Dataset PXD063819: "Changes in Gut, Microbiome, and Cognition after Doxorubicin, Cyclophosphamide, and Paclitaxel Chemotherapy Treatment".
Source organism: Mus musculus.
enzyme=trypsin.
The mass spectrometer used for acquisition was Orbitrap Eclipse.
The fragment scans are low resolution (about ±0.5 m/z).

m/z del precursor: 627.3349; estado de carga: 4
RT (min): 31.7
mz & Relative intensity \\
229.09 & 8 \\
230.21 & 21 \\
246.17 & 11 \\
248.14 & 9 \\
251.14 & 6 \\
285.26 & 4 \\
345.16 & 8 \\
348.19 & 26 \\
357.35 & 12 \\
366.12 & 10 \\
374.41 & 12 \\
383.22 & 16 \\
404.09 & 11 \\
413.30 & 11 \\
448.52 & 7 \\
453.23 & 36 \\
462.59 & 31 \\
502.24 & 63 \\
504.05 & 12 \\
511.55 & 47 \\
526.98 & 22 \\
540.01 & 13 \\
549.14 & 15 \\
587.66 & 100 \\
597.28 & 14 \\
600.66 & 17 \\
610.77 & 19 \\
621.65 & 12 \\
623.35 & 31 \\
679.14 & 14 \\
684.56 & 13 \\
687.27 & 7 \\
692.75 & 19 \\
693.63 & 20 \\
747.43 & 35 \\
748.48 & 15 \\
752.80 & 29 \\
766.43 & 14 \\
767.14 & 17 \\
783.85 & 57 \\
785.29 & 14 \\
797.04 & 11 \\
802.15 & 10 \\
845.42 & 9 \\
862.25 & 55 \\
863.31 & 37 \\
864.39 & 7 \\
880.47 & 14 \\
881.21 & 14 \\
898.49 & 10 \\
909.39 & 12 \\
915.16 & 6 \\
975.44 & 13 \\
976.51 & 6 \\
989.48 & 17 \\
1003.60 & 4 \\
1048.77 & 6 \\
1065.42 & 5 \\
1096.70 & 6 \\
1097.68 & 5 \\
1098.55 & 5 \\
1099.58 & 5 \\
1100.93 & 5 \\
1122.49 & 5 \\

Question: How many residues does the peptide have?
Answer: It has 17 residues.

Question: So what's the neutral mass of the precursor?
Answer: First m/z − 1.00728, then × 4: 2505.310 Da.

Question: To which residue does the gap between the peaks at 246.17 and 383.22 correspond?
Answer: Measured gap 137.05 versus residue mass 137.06: a match to histidine (H).

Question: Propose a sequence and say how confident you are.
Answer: [TMT6plex]-DRPNK[TMT6plex]PAFFIDC[Carbamidomethyl]GFHAR - high

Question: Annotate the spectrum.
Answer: 587.66 [b11+++ or y5], 862.25 [y7], 511.55 [b9+++], 863.31 [y7 isotope], 747.43 [y6], 462.59 [b8+++], 989.48 [b13++], 383.22 [y3], 549.14 [b10+++], 748.48 [y6 isotope], 766.43 [b9++], 880.47 [b11++], 975.44 [y8], 374.41 [y6++], 246.17 [y2], 845.42 [y7-NH3], 229.09 [y2-NH3], 345.16 [b1], 976.51 [y8 isotope], 251.14 [b2++], 1122.49 [y9], 1003.60 [y15++]

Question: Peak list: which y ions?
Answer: y2, y3, y6, y7, y8, y9 and y15.

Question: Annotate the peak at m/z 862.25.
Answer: The identity of the m/z 862.25 peak is y7: the last 7 residues (DCGFHAR), charge 1+.

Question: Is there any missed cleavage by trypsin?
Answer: There are none.